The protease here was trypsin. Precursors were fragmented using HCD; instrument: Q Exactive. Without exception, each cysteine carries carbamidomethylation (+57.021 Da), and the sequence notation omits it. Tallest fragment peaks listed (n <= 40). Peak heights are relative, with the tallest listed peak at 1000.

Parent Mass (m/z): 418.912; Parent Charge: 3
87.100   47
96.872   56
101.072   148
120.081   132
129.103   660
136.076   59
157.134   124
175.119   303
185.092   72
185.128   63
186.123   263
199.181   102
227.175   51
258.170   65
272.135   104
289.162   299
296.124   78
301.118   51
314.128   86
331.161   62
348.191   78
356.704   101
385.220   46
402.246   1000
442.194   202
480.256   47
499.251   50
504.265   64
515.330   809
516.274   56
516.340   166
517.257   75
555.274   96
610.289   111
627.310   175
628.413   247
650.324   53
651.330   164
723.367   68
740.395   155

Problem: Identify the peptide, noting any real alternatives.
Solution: GKPSEQLLINR
Probability correct: 0.98

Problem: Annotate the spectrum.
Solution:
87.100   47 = unknown
96.872   56 = unknown
101.072   148 = immonium Q
120.081   132 = unknown
129.103   660 = unknown
136.076   59 = unknown
157.134   124 = unknown
175.119   303 = y1
185.092   72 = int(PS)
185.128   63 = unknown
186.123   263 = b2
199.181   102 = int(LL-CO)
227.175   51 = int(LL)
258.170   65 = y4++
272.135   104 = y2-NH3
289.162   299 = y2
296.124   78 = unknown
301.118   51 = unknown
314.128   86 = unknown
331.161   62 = unknown
348.191   78 = unknown
356.704   101 = unknown
385.220   46 = y3-NH3
402.246   1000 = y3
442.194   202 = int(PSEQ)
480.256   47 = unknown
499.251   50 = b5
504.265   64 = unknown
515.330   809 = y4
516.274   56 = unknown
516.340   166 = unknown
517.257   75 = unknown
555.274   96 = int(PSEQL)
610.289   111 = b6-NH3
627.310   175 = b6
628.413   247 = y5
650.324   53 = unknown
651.330   164 = unknown
723.367   68 = b7-NH3
740.395   155 = b7

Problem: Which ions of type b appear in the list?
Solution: b2, b5, b6 and b7.